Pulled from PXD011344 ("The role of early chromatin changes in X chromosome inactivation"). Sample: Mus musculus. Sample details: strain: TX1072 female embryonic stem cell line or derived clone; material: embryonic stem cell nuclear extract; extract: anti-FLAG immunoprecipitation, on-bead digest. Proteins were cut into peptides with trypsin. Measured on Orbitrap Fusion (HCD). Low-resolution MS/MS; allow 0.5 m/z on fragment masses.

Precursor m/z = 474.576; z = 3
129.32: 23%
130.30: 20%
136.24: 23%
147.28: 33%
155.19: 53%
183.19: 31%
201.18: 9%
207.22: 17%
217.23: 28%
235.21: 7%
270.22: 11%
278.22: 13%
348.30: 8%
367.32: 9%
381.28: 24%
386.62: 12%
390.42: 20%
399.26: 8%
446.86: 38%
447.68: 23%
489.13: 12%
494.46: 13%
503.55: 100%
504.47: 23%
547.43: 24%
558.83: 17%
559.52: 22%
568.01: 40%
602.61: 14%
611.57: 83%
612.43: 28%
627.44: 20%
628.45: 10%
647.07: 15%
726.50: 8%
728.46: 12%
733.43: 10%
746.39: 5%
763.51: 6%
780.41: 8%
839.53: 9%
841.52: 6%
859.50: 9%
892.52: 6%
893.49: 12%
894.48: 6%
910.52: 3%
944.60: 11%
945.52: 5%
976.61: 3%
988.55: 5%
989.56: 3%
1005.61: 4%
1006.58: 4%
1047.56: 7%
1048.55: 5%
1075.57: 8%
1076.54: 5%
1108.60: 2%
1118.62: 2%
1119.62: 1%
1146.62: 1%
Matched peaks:
147.28,y1
278.22,y2
381.28,y3
494.46,y4
390.42,y6++
892.52,y7
446.86,y7++
1005.61,y8
503.55,y8++
568.01,y9++
611.57,y10++
647.07,y11++
201.18,b2
129.32,y1-H2O
988.55,y8-NH3
602.61,y10-H2O++
183.19,b2-H2O
270.22,b3-H2O
399.26,b4-H2O
910.52,b8-H2O
989.56,y8-NH3 M+1
1006.58,y8 M+1
Putative peptide: EASELLRELCMK
Chance of being right: 99%
Next best: -
Formula: C59H104N16O20S2
Backbone bonds with an ion: 10 of 11
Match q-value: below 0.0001
Protein's organism: Mus musculus
Measured neutral mass: 1420.706 Da
Residues the ladder does not order: R7-E8